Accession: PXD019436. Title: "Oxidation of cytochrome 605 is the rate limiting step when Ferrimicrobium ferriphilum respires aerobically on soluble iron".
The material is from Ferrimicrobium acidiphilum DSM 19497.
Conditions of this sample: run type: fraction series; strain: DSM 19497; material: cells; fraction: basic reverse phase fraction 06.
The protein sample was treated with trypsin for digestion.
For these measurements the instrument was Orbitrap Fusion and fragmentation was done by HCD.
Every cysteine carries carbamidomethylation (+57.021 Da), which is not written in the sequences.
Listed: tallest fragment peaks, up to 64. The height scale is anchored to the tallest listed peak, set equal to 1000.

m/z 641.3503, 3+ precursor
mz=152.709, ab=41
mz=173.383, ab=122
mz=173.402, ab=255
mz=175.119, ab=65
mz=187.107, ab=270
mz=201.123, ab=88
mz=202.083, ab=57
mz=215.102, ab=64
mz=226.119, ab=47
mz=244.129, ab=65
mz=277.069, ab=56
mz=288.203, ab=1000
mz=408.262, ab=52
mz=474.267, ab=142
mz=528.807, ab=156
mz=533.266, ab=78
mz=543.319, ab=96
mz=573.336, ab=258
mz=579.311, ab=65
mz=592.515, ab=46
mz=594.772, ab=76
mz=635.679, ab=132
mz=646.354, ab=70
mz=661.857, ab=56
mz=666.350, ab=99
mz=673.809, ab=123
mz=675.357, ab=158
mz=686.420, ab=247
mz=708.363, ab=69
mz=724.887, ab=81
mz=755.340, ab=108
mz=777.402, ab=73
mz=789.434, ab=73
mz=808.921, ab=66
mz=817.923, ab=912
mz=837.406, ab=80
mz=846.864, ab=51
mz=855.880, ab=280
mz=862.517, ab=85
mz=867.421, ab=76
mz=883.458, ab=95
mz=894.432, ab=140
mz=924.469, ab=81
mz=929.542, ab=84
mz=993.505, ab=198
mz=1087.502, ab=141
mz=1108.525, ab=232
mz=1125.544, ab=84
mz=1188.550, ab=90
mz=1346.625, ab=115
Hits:
* RPPVQ(deam)EEGVDKLVADIR (confidence 90%)
Molecular formula: C83H140N24O28; Precursor mass error: +1.1 ppm; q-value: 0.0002; Stretches of unproven order: R1-E6, A14-D15
Marked peaks: 175.119 is y1; 187.107 is int VD-CO; 215.102 is int VD; 244.129 is int DK; 288.203 is y2; 474.267 is y4; 543.319 is y10^2+; 573.336 is y5; 635.679 is prec-NH3^3+; 666.350 is b12-H2O^2+; 675.357 is b12^2+; 686.420 is y6; 708.363 is b6; 724.887 is b13^2+; 808.921 is b15-H2O^2+; 817.923 is b15^2+; 837.406 is b7; 894.432 is b8; 929.542 is y8; 993.505 is b9; 1108.525 is b10